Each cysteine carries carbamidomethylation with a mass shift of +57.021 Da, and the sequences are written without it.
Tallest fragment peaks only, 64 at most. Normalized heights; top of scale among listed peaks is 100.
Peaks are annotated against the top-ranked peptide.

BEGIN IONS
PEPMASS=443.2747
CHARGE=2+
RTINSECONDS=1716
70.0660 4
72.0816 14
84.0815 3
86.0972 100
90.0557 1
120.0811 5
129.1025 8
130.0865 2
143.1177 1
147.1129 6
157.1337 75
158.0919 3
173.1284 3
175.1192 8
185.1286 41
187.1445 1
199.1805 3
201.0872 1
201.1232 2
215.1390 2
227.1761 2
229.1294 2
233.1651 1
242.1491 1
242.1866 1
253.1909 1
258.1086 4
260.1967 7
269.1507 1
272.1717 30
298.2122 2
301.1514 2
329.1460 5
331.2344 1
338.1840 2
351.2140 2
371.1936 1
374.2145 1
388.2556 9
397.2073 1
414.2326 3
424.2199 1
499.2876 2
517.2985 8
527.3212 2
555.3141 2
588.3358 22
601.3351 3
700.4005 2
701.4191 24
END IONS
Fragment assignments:
- immonium K-NH3, 84.0815
- immonium L/I, 86.0972
- y(1)-H2O+, 129.1025
- y(1)-NH3+, 130.0865
- y(1)+, 147.1129
- a(2)+, 157.1337
- b(2)+, 185.1286
- internal LL-CO, 199.1805
- internal AE, 201.0872
- internal LL, 227.1761
- internal GAL, 242.1491
- y(2)-H2O+, 242.1866
- internal AEG, 258.1086
- y(2)+, 260.1967
- b(3)+, 298.2122
- internal AEGA, 329.1460
- y(3)+, 331.2344
- y(7)++, 351.2140
- internal LAEG, 371.1936
- y(4)+, 388.2556
- y(5)-H2O+, 499.2876
- y(5)+, 517.2985
- a(6)+, 527.3212
- b(6)+, 555.3141
- y(6)+, 588.3358
- y(7)+, 701.4191
Assignment: ALLAEGALK (confidence 99%)
PTMs: none
Chemical formula: C40H72N10O12
Precursor error: +2.0 ppm
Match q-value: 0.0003
Species: Myxococcus xanthus
Precursor neutral mass: 884.535 Da

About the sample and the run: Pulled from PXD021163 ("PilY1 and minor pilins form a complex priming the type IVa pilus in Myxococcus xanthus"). Material from Myxococcus xanthus DK 1622 was analysed. Peptides were generated by digestion with trypsin. The peptides were measured on Q Exactive.